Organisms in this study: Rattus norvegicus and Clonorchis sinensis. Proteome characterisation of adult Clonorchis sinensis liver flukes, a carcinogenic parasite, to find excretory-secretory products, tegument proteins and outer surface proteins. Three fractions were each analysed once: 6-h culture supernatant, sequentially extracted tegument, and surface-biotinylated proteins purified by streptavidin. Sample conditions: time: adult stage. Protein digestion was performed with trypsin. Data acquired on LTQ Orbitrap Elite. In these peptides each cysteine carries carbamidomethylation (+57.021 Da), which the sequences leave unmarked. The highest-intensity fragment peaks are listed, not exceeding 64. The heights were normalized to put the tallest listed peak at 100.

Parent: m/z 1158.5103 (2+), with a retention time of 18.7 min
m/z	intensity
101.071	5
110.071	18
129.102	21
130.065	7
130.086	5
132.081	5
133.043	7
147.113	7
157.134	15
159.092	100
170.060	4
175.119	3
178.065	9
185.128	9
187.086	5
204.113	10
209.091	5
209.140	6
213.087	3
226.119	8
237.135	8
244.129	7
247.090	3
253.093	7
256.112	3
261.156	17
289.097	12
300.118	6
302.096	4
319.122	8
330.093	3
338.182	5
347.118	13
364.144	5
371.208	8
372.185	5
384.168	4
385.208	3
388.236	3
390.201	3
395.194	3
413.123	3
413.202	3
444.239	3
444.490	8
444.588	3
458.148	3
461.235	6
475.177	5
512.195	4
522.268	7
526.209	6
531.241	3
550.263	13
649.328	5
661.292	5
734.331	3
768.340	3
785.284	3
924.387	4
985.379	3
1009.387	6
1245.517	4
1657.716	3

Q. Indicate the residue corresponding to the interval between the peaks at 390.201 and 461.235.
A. The gap equals 71.034 and corresponds to alanine (A), which has a residue mass of 71.037.

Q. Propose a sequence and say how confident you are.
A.
1. AIWCQPDSIHVCDGSEAENK (confidence 99%)

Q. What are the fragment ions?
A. 147.113 -> y1 | 261.156 -> y2 | 390.201 -> y3 | 461.235 -> y4 | 734.331 -> y7 | 1009.387 -> y9 | 1245.517 -> y11 | 1657.716 -> y15 | 185.128 -> b2 | 371.208 -> b3 | 531.241 -> b4 | 129.102 -> y1-H2O | 130.086 -> y1-NH3 | 244.129 -> y2-NH3 | 372.185 -> y3-H2O | 157.134 -> a2 | 209.140 -> int(HV-CO) | 213.087 -> int(PD) | 226.119 -> int(QP) | 237.135 -> int(HV) | 289.097 -> int(CQ) | 300.118 -> int(PDS) | 319.122 -> int(WC-CO) | 338.182 -> int(SIH) | 347.118 -> int(WC) | 413.202 -> int(PDSI) | 475.177 -> int(WCQ) | 512.195 -> int(HVCD) | 550.263 -> int(PDSIH) | 649.328 -> int(PDSIHV) | 101.071 -> imm(Q) | 110.071 -> imm(H) | 133.043 -> imm(C(cam)) | 159.092 -> imm(W)